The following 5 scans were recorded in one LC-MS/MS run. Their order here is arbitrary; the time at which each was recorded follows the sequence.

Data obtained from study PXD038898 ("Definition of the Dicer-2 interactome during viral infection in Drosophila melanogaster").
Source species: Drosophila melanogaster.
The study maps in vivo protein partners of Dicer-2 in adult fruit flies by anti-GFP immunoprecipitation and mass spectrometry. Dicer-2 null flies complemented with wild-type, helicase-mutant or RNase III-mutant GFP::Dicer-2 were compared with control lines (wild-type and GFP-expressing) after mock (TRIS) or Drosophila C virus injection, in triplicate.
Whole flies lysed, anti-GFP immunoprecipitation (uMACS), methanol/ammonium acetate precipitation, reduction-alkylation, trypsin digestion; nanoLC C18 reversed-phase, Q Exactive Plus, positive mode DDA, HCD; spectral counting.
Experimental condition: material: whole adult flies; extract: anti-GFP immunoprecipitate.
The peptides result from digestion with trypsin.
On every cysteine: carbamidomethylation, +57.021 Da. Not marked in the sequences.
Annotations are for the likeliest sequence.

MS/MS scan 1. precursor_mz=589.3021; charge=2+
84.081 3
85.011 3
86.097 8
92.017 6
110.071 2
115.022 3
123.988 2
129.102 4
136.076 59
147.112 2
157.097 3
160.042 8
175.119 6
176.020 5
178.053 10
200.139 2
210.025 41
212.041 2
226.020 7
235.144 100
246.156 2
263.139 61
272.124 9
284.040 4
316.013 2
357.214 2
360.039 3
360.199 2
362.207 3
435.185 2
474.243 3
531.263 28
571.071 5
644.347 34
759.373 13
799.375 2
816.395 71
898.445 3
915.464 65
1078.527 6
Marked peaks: 175.12 is y1 +R | 246.16 is y2 +A | 360.20 is y3 +N | 474.24 is y4 +N | 531.26 is y5 +G | 644.35 is y6 +L | 759.37 is y7 +D | 816.40 is y8 +G | 915.46 is y9 +V | 1078.53 is y10 +Y | 263.14 is b2 +VY | 362.21 is b3 +V | 799.38 is y8-NH3 | 898.45 is y9-NH3 | 235.14 is a2 | 129.10 is internal-VG-CO | 157.10 is internal-VG | 272.12 is internal-VGD | 435.19 is internal-YVGD | 86.10 is immonium L/I | 136.08 is immonium Y
Ranking:
- VYVGDLGNNAR (0.99)
Recorded at 63.1 min

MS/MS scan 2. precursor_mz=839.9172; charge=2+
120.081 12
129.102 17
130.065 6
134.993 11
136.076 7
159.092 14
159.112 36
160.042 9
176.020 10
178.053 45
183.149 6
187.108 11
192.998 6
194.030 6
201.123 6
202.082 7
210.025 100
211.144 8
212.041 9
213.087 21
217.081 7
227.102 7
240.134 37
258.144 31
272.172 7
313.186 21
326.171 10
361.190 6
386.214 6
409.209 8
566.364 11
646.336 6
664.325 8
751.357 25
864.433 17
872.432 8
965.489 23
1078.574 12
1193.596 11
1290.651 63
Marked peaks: 272.17 is y2 +PR | 386.21 is y3 +N | 664.33 is y5 +FM | 751.36 is y6 +S | 864.43 is y7 +L | 965.49 is y8 +T | 1078.57 is y9 +L | 1193.60 is y10 +D | 1290.65 is y11 +P | 201.12 is b2 +LS | 258.14 is b3 +G | 240.13 is b3-H2O | 326.17 is internal-PDL | 120.08 is immonium F
Ranking:
- LSGMPDLTLSFMNPR (0.99)
Recorded at 133.8 min

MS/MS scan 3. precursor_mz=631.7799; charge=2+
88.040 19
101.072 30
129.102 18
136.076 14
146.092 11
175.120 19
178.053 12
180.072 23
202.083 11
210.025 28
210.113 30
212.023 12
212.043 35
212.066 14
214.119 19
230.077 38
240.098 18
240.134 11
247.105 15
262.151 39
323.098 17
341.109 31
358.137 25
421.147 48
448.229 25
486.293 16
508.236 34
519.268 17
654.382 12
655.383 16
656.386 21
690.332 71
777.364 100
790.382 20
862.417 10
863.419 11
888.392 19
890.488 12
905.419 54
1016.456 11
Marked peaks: 175.12 is y1 +R | 262.15 is y2 +S | 448.23 is y3 +W | 519.27 is y4 +A | 690.33 is y6 +GN | 777.36 is y7 +S | 905.42 is y8 +Q | 230.08 is b2 +DN | 358.14 is b3 +Q | 888.39 is y8-NH3 | 1016.46 is y9-NH3 | 508.24 is y9-H2O^2 | 212.07 is b2-H2O | 341.11 is b3-NH3 | 88.04 is a1 | 202.08 is a2 | 101.07 is immonium Q
Ranking:
- DNQQSGNAWSR (0.99)
Recorded at 39.0 min

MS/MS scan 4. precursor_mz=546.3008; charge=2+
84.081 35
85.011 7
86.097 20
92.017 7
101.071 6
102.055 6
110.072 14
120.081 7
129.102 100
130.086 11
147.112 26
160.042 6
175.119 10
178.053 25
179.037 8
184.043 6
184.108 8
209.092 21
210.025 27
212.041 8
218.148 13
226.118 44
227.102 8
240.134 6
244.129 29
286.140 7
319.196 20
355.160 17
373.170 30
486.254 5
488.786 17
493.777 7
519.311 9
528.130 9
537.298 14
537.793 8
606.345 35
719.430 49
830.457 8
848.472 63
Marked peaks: 147.11 is y1 +K | 218.15 is y2 +A | 319.20 is y3 +T | 519.31 is y5 +SI | 606.35 is y6 +S | 719.43 is y7 +L | 848.47 is y8 +E | 488.79 is y9^2 +K | 244.13 is b2 +DK | 373.17 is b3 +E | 486.25 is b4 +L | 129.10 is y1-H2O | 130.09 is y1-NH3 | 830.46 is y8-H2O | 226.12 is b2-H2O | 227.10 is b2-NH3 | 355.16 is b3-H2O | 537.30 is parent-H2O^2 | 84.08 is immonium K-NH3 | 86.10 is immonium L/I | 102.06 is immonium E
Ranking:
- DKELSSITAK (0.99)
Recorded at 43.6 min

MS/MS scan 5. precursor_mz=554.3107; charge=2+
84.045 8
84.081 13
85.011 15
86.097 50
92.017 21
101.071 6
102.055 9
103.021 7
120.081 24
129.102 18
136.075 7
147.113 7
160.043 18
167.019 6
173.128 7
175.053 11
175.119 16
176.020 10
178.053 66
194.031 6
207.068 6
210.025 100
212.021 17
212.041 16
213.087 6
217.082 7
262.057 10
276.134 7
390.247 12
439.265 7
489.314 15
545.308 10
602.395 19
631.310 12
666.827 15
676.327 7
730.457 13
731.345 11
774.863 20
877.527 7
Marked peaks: 175.12 is y1 +R | 390.25 is y3 +SK | 489.31 is y4 +V | 602.40 is y5 +L | 730.46 is y6 +Q | 877.53 is y7 +F | 439.27 is y7^2 | 213.09 is b2-H2O | 102.06 is a1 | 545.31 is parent-H2O^2 | 84.05 is immonium E-H2O | 84.08 is immonium K-NH3 | 86.10 is immonium L/I | 101.07 is immonium Q | 120.08 is immonium F
Ranking:
- ETFQLVSKR (0.99)
Recorded at 62.0 min